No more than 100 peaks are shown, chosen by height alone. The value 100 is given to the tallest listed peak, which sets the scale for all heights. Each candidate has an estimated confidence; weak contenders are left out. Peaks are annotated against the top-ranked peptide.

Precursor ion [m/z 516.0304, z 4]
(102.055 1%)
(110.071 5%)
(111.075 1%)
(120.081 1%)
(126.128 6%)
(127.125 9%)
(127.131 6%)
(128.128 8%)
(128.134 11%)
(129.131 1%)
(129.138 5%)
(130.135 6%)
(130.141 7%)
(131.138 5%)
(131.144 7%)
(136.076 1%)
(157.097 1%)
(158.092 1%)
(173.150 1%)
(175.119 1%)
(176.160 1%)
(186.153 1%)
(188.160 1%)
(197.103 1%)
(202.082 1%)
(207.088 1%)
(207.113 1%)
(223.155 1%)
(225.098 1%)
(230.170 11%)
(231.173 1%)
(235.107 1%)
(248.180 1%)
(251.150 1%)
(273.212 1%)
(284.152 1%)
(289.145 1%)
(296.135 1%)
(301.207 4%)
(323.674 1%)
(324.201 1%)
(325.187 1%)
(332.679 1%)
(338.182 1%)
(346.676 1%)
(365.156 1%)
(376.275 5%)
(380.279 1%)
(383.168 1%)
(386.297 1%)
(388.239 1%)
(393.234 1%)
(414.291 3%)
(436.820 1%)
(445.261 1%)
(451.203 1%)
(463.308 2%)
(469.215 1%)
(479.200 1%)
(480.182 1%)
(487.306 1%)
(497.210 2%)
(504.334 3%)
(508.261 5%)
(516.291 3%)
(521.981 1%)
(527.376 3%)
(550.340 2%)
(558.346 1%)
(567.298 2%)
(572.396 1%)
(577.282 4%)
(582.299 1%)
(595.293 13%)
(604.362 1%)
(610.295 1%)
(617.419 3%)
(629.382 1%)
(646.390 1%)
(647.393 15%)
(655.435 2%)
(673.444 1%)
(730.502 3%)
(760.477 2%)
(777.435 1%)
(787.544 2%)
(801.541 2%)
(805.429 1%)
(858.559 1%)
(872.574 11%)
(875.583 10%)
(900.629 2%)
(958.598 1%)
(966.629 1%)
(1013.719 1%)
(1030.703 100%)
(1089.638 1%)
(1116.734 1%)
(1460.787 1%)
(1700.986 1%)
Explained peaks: y1 at 376.28, y2 at 463.31, y3 at 550.34, y4 at 647.39, y4++ at 324.20, y5 at 760.48, y13++ at 777.44, b1 at 393.23, b2 at 508.26, b3 at 595.29, b5 at 805.43, y2-H2O++ at 223.16, y4-H2O at 629.38, b3-H2O at 577.28, a3 at 567.30, internal ASH at 296.14, internal PIN at 325.19, internal SHI at 338.18, internal SASH at 383.17, immonium H at 110.07, immonium Y at 136.08, tag ion at 230.17, tag reporter at 126.13, tag reporter at 127.13, tag reporter at 127.13, tag reporter at 128.13, tag reporter at 128.13, tag reporter at 129.13, tag reporter at 129.14, tag reporter at 130.14, tag reporter at 130.14, tag reporter at 131.14, tag reporter at 131.14, immonium H isotope at 111.08, tag ion isotope at 231.17
Candidate: [TMT6plex]-YDSPINSASHIPSSK[TMT6plex] (high, 99%)
Calculated mass: 2060.0944 Da | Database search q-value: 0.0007 | Protein match: Actin-binding LIM protein 1 (ABLIM1, O14639) | Location: 638-652 | Observed mass: 2060.092 Da | Order taken from the database: P4-I5, N6-H10

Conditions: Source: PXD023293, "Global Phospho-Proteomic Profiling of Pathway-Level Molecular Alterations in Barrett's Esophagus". Sample from Homo sapiens. Experimental condition: material: esophageal biopsy; multiplexed: Barrett's esophagus, paired adjacent normal and non-Barrett's control biopsies. Digestion: trypsin. Acquisition instrument: Q Exactive HF-X. Where isotope peaks gave a fragment's charge, it was converted to its singly charged m/z.